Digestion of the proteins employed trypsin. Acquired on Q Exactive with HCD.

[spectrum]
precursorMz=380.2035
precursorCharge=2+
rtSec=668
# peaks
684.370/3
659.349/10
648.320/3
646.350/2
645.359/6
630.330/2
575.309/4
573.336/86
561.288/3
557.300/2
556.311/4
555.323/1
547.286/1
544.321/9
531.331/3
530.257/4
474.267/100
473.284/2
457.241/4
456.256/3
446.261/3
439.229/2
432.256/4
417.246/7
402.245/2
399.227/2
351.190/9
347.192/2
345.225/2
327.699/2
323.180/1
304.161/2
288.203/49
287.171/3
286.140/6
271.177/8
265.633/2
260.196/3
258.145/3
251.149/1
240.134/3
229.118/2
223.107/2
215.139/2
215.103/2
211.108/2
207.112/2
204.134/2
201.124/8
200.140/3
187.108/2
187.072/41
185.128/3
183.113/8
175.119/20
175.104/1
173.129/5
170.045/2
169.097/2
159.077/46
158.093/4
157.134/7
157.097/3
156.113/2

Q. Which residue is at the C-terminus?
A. R, arginine.

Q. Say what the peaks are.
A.
y1: 175.119
y2: 288.203
y3: 417.246
y4: 474.267
y5: 573.336
y5²⁺: 287.171
b2: 187.072
b3: 286.140
y1-NH3: 158.093
y2-NH3: 271.177
y4-H2O: 456.256
y4-NH3: 457.241
y5-H2O: 555.323
y5-NH3: 556.311
y6-H2O: 684.370
a2: 159.077
a3: 258.145
internal-VG: 157.097
internal-EV-CO: 201.124
internal-EV-H2O: 211.108
internal-EV: 229.118
internal-VGEI: 399.227

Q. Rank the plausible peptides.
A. GEVGEIR - 99%

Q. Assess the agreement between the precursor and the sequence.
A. Calculated m/z 380.2034 implies an error of +0.2 ppm.